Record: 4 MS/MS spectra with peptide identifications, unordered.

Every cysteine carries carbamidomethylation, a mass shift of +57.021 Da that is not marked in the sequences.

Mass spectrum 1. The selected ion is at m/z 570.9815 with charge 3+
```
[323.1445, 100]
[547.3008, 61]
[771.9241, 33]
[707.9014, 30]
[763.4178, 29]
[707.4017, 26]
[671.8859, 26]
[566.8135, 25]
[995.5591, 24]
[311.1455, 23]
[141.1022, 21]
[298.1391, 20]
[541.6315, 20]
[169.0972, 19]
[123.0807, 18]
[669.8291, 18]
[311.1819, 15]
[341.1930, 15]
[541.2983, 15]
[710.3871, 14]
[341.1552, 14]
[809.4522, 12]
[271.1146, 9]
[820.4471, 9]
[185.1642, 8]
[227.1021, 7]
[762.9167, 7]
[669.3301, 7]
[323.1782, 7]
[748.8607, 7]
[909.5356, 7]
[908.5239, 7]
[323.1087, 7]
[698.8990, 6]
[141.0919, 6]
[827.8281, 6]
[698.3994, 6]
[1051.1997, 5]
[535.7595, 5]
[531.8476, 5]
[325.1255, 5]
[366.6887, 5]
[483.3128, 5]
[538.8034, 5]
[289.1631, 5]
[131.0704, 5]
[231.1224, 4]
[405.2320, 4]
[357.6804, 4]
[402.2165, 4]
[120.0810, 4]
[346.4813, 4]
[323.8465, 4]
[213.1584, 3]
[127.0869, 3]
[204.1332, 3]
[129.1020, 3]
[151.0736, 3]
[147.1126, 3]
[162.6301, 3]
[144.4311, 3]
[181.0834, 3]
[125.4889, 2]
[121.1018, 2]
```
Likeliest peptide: APQ[Deamidated]APLHSVVQQLHGK
Reliability: 99%
Modifications: deamidation on Q3 | Cleavages seen: 12 of 15
Peak annotations:
```
[323.1445, 100] [n/a]
[547.3008, 61] [y(15)^3]
[771.9241, 33] [y(14)^2]
[707.9014, 30] [y(13)^2+i]
[763.4178, 29] [y(14)-NH3^2]
[707.4017, 26] [y(13)^2]
[671.8859, 26] [y(12)^2]
[566.8135, 25] [y(10)^2]
[995.5591, 24] [y(9)]
[311.1455, 23] [n/a]
[141.1022, 21] [a(2)]
[298.1391, 20] [b(3)]
[541.6315, 20] [n/a]
[169.0972, 19] [b(2)]
[123.0807, 18] [n/a]
[669.8291, 18] [n/a]
[311.1819, 15] [n/a]
[341.1930, 15] [y(3)]
[541.2983, 15] [n/a]
[710.3871, 14] [y(6)]
[341.1552, 14] [n/a]
[809.4522, 12] [y(7)]
[271.1146, 9] [n/a]
[820.4471, 9] [y(15)^2]
[185.1642, 8] [n/a]
[227.1021, 7] [n/a]
[762.9167, 7] [y(14)-H2O^2]
[669.3301, 7] [n/a]
[323.1782, 7] [n/a]
[748.8607, 7] [n/a]
[909.5356, 7] [n/a]
[908.5239, 7] [y(8)]
[323.1087, 7] [n/a]
[698.8990, 6] [y(13)-NH3^2]
[141.0919, 6] [n/a]
[827.8281, 6] [n/a]
[698.3994, 6] [y(13)-H2O^2]
[1051.1997, 5] [n/a]
[535.7595, 5] [n/a]
[531.8476, 5] [n/a]
[325.1255, 5] [n/a]
[366.6887, 5] [n/a]
[483.3128, 5] [n/a]
[538.8034, 5] [n/a]
[289.1631, 5] [n/a]
[131.0704, 5] [n/a]
[231.1224, 4] [n/a]
[405.2320, 4] [y(7)^2]
[357.6804, 4] [n/a]
[402.2165, 4] [n/a]
[120.0810, 4] [n/a]
[346.4813, 4] [n/a]
[323.8465, 4] [n/a]
[213.1584, 3] [n/a]
[127.0869, 3] [n/a]
[204.1332, 3] [y(2)]
[129.1020, 3] [y(1)-H2O]
[151.0736, 3] [n/a]
[147.1126, 3] [y(1)]
[162.6301, 3] [n/a]
[144.4311, 3] [n/a]
[181.0834, 3] [n/a]
[125.4889, 2] [n/a]
[121.1018, 2] [n/a]
```

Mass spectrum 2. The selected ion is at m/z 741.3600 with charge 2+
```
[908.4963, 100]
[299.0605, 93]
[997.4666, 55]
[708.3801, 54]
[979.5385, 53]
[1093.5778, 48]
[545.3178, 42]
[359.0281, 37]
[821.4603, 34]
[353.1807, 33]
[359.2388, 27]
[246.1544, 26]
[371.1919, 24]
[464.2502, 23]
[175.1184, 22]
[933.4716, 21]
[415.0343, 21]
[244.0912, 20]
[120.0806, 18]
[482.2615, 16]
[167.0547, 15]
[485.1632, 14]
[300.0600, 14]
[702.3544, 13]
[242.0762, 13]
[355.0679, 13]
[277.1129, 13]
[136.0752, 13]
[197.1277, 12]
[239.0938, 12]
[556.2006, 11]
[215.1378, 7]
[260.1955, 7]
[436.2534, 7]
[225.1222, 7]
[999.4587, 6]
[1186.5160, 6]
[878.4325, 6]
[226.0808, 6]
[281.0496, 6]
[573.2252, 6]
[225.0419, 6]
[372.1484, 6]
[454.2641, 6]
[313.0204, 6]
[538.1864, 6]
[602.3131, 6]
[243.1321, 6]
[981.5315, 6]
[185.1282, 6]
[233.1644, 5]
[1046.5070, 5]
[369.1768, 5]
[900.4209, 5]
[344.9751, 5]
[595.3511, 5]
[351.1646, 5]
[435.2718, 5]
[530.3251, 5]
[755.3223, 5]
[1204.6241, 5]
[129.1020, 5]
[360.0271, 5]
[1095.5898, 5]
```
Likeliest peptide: GSDQNASLYWLAR picked at isotope +1
Reliability: 90%
Modifications: none | Cleavages seen: 9 of 12
Peak annotations:
```
[908.4963, 100] [y(7)]
[299.0605, 93] [n/a]
[997.4666, 55] [n/a]
[708.3801, 54] [y(5)]
[979.5385, 53] [y(8)]
[1093.5778, 48] [y(9)]
[545.3178, 42] [y(4)]
[359.0281, 37] [n/a]
[821.4603, 34] [y(6)]
[353.1807, 33] [n/a]
[359.2388, 27] [y(3)]
[246.1544, 26] [y(2)]
[371.1919, 24] [n/a]
[464.2502, 23] [n/a]
[175.1184, 22] [y(1)]
[933.4716, 21] [n/a]
[415.0343, 21] [n/a]
[244.0912, 20] [DQ internal]
[120.0806, 18] [n/a]
[482.2615, 16] [n/a]
[167.0547, 15] [n/a]
[485.1632, 14] [b(5)-NH3]
[300.0600, 14] [n/a]
[702.3544, 13] [n/a]
[242.0762, 13] [b(3)-H2O]
[355.0679, 13] [n/a]
[277.1129, 13] [n/a]
[136.0752, 13] [immonium Y]
[197.1277, 12] [n/a]
[239.0938, 12] [n/a]
[556.2006, 11] [b(6)-NH3]
[215.1378, 7] [n/a]
[260.1955, 7] [n/a]
[436.2534, 7] [n/a]
[225.1222, 7] [n/a]
[999.4587, 6] [n/a]
[1186.5160, 6] [n/a]
[878.4325, 6] [n/a]
[226.0808, 6] [n/a]
[281.0496, 6] [n/a]
[573.2252, 6] [b(6)]
[225.0419, 6] [n/a]
[372.1484, 6] [n/a]
[454.2641, 6] [n/a]
[313.0204, 6] [n/a]
[538.1864, 6] [n/a]
[602.3131, 6] [y(10)-H2O^2]
[243.1321, 6] [n/a]
[981.5315, 6] [n/a]
[185.1282, 6] [LA internal]
[233.1644, 5] [n/a]
[1046.5070, 5] [n/a]
[369.1768, 5] [n/a]
[900.4209, 5] [n/a]
[344.9751, 5] [n/a]
[595.3511, 5] [n/a]
[351.1646, 5] [n/a]
[435.2718, 5] [n/a]
[530.3251, 5] [n/a]
[755.3223, 5] [b(8)-H2O]
[1204.6241, 5] [n/a]
[129.1020, 5] [n/a]
[360.0271, 5] [n/a]
[1095.5898, 5] [n/a]
```

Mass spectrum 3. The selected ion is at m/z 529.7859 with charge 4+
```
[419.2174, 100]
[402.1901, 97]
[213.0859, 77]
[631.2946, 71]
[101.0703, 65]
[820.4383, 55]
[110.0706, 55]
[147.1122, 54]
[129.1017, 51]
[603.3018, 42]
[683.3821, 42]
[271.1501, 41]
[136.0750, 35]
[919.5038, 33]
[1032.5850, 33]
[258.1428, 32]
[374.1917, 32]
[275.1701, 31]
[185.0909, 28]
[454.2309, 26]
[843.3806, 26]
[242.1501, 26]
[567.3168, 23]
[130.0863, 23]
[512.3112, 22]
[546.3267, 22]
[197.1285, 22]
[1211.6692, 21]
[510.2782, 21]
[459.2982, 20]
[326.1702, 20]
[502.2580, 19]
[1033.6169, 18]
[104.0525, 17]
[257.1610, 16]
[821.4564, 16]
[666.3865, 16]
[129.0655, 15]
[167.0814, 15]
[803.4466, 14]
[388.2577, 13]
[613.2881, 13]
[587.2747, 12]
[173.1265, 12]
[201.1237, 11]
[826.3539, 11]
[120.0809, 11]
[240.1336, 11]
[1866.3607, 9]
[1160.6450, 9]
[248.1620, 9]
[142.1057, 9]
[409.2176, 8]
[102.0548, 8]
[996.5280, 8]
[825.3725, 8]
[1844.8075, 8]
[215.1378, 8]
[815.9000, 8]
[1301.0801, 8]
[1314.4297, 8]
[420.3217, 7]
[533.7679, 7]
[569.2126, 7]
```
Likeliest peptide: RNMQTPDIQLVHHSAIQK
Reliability: 99%
Modifications: none | Cleavages seen: 14 of 17
Peak annotations:
```
[419.2174, 100] [n/a]
[402.1901, 97] [b(3)]
[213.0859, 77] [PD internal]
[631.2946, 71] [b(5)]
[101.0703, 65] [immonium Q]
[820.4383, 55] [y(7)]
[110.0706, 55] [immonium H]
[147.1122, 54] [y(1)]
[129.1017, 51] [y(1)-H2O]
[603.3018, 42] [a(5)]
[683.3821, 42] [y(6)]
[271.1501, 41] [b(2)]
[136.0750, 35] [n/a]
[919.5038, 33] [y(8)]
[1032.5850, 33] [y(9)]
[258.1428, 32] [y(2)-NH3]
[374.1917, 32] [a(3)]
[275.1701, 31] [y(2)]
[185.0909, 28] [PD-CO internal]
[454.2309, 26] [PDIQ internal]
[843.3806, 26] [b(7)]
[242.1501, 26] [IQ internal]
[567.3168, 23] [n/a]
[130.0863, 23] [y(1)-NH3]
[512.3112, 22] [n/a]
[546.3267, 22] [y(5)]
[197.1285, 22] [n/a]
[1211.6692, 21] [n/a]
[510.2782, 21] [n/a]
[459.2982, 20] [y(4)]
[326.1702, 20] [PDI internal]
[502.2580, 19] [n/a]
[1033.6169, 18] [n/a]
[104.0525, 17] [immonium M]
[257.1610, 16] [y(2)-H2O]
[821.4564, 16] [n/a]
[666.3865, 16] [n/a]
[129.0655, 15] [n/a]
[167.0814, 15] [n/a]
[803.4466, 14] [n/a]
[388.2577, 13] [y(3)]
[613.2881, 13] [b(5)-H2O]
[587.2747, 12] [n/a]
[173.1265, 12] [n/a]
[201.1237, 11] [n/a]
[826.3539, 11] [b(7)-NH3]
[120.0809, 11] [n/a]
[240.1336, 11] [n/a]
[1866.3607, 9] [n/a]
[1160.6450, 9] [y(10)]
[248.1620, 9] [n/a]
[142.1057, 9] [n/a]
[409.2176, 8] [HSAI internal]
[102.0548, 8] [n/a]
[996.5280, 8] [n/a]
[825.3725, 8] [b(7)-H2O]
[1844.8075, 8] [n/a]
[215.1378, 8] [n/a]
[815.9000, 8] [n/a]
[1301.0801, 8] [n/a]
[1314.4297, 8] [n/a]
[420.3217, 7] [n/a]
[533.7679, 7] [n/a]
[569.2126, 7] [n/a]
```

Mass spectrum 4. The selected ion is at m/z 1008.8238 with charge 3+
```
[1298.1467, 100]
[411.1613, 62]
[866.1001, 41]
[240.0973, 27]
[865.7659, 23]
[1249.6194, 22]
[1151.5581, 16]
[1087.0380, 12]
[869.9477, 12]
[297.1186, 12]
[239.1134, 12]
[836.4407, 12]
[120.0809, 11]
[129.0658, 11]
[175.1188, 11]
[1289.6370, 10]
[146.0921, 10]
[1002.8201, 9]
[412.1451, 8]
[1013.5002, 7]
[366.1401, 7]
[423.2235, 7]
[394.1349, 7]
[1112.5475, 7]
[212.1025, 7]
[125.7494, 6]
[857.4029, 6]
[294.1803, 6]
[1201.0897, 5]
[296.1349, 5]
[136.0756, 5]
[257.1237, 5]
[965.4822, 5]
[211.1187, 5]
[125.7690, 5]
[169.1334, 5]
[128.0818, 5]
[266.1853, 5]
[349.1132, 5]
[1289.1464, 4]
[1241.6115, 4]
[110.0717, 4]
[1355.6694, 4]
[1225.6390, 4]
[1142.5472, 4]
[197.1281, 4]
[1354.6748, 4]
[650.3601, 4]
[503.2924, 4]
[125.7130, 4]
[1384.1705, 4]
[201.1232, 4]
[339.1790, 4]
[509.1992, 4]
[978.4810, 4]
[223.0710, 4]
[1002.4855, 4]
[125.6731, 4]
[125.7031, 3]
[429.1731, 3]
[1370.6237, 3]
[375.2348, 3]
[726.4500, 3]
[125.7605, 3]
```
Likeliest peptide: QQGDPPVEFATDRVEELFEWFQSIR picked at isotope +1
Reliability: 90%
Modifications: none | Cleavages seen: 18 of 24
Peak annotations:
```
[1298.1467, 100] [y(21)^2]
[411.1613, 62] [b(4)-H2O]
[866.1001, 41] [n/a]
[240.0973, 27] [b(2)-NH3]
[865.7659, 23] [n/a]
[1249.6194, 22] [y(20)^2]
[1151.5581, 16] [y(18)^2]
[1087.0380, 12] [y(17)^2]
[869.9477, 12] [y(13)^2]
[297.1186, 12] [b(3)-NH3]
[239.1134, 12] [b(2)-H2O]
[836.4407, 12] [y(6)]
[120.0809, 11] [immonium F]
[129.0658, 11] [n/a]
[175.1188, 11] [y(1)]
[1289.6370, 10] [y(21)-NH3^2]
[146.0921, 10] [n/a]
[1002.8201, 9] [prec-NH3^3]
[412.1451, 8] [b(4)-NH3]
[1013.5002, 7] [y(16)^2]
[366.1401, 7] [n/a]
[423.2235, 7] [PPVE internal]
[394.1349, 7] [n/a]
[1112.5475, 7] [y(8)]
[212.1025, 7] [n/a]
[125.7494, 6] [n/a]
[857.4029, 6] [n/a]
[294.1803, 6] [PPV internal]
[1201.0897, 5] [y(19)^2]
[296.1349, 5] [b(3)-H2O]
[136.0756, 5] [n/a]
[257.1237, 5] [b(2)]
[965.4822, 5] [y(7)]
[211.1187, 5] [n/a]
[125.7690, 5] [n/a]
[169.1334, 5] [PV-CO internal]
[128.0818, 5] [n/a]
[266.1853, 5] [n/a]
[349.1132, 5] [n/a]
[1289.1464, 4] [y(21)-H2O^2]
[1241.6115, 4] [n/a]
[110.0717, 4] [n/a]
[1355.6694, 4] [y(22)^2]
[1225.6390, 4] [y(9)]
[1142.5472, 4] [y(18)-H2O^2]
[197.1281, 4] [PV internal]
[1354.6748, 4] [y(10)]
[650.3601, 4] [y(5)]
[503.2924, 4] [y(4)]
[125.7130, 4] [n/a]
[1384.1705, 4] [y(23)^2]
[201.1232, 4] [SI internal]
[339.1790, 4] [n/a]
[509.1992, 4] [b(5)-NH3]
[978.4810, 4] [n/a]
[223.0710, 4] [n/a]
[1002.4855, 4] [prec-H2O^3]
[125.6731, 4] [n/a]
[125.7031, 3] [n/a]
[429.1731, 3] [b(4)]
[1370.6237, 3] [n/a]
[375.2348, 3] [y(3)]
[726.4500, 3] [n/a]
[125.7605, 3] [n/a]
```

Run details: The sample analysed here came from Homo sapiens. The digest was prepared with trypsin. These are HCD spectra.